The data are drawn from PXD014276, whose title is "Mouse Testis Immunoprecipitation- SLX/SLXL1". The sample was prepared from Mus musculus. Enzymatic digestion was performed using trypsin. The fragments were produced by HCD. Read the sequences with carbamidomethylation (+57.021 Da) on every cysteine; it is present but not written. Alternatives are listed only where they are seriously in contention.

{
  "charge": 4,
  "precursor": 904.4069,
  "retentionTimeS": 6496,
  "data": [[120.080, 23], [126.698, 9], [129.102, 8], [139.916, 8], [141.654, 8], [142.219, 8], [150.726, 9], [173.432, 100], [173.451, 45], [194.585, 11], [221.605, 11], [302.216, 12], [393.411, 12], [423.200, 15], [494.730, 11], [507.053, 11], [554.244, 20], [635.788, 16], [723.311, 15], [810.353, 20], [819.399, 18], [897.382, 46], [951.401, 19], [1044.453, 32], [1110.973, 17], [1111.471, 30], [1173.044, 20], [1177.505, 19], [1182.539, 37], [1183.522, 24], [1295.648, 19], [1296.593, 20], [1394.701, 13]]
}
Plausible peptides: {"KSDGVFSDTSSAIVPSTHMPDANPEFSSGEMQMK": 0.60}
Precursor neutral mass: 3613.598 Da
What each peak is:
m/z 120.080: Imm-F
m/z 129.102: y1-H2O
m/z 423.200: int(PSTH)
m/z 554.244: int(PSTHM)
m/z 635.788: y11++
m/z 723.311: y6
m/z 810.353: y7
m/z 897.382: y8
m/z 1044.453: y9
m/z 1110.973: y20++
m/z 1111.471: b11
m/z 1173.044: b23++
m/z 1182.539: b12
m/z 1394.701: b14